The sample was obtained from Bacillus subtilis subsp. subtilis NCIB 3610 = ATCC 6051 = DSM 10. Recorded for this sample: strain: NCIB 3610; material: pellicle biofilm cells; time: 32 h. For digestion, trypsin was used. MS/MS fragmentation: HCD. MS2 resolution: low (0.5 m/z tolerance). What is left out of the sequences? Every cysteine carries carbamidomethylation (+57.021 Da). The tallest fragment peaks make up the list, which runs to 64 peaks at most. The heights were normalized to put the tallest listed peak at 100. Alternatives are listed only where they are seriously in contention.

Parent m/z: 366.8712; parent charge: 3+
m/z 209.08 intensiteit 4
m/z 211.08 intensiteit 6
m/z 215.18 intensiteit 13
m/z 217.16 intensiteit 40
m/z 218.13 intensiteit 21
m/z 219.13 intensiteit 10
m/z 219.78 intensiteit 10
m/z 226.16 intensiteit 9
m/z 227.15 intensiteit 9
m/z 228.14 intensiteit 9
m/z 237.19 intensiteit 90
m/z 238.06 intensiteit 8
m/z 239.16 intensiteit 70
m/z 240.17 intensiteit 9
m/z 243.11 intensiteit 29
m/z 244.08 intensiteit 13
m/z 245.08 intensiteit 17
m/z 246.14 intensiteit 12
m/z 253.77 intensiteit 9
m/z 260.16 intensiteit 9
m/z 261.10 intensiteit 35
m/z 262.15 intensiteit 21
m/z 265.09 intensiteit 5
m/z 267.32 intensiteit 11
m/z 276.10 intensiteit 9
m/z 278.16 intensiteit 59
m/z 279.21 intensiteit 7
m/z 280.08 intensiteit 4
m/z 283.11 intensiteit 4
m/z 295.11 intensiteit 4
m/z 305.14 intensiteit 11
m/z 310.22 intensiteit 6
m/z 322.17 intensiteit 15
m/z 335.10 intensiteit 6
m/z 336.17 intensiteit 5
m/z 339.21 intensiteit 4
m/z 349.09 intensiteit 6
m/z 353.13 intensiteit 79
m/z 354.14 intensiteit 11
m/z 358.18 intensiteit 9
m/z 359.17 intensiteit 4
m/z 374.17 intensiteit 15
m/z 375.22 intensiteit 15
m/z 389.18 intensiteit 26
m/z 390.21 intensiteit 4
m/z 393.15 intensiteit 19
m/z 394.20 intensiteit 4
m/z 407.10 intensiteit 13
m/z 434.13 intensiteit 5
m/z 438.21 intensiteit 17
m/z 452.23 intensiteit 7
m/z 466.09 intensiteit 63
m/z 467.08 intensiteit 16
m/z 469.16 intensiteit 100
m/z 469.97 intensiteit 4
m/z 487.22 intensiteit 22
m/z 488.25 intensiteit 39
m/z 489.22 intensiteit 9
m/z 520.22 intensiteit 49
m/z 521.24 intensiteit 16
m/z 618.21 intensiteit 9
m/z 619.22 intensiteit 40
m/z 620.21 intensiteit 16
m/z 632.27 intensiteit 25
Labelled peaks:
278.16,y2 +MK
407.10,y3 +E
520.22,y4 +L
239.16,b2 +TH
353.13,b3 +N
466.09,b4 +L
260.16,y2-H2O
389.18,y3-H2O
335.10,b3-H2O
211.08,a2
261.10,y4++ or y2-NH3
354.14,b3 isotope
467.08,b4 isotope
521.24,y4 isotope
Top hit: THNLILEMK
Reliability: 0.99
Not ruled out: -
Modifications: none; Molecular formula: C48H83N13O14S; Calculated mass: 1097.5903 Da; Precursor mass error: +1.3 ppm; Matched intensity: 37%; Source protein: 4-hydroxy-3-methylbut-2-enyl diphosphate reductase (ispH, P54473); Taxon: Bacillus subtilis; Residues whose order the peaks leave open: T1-H2, M8-K9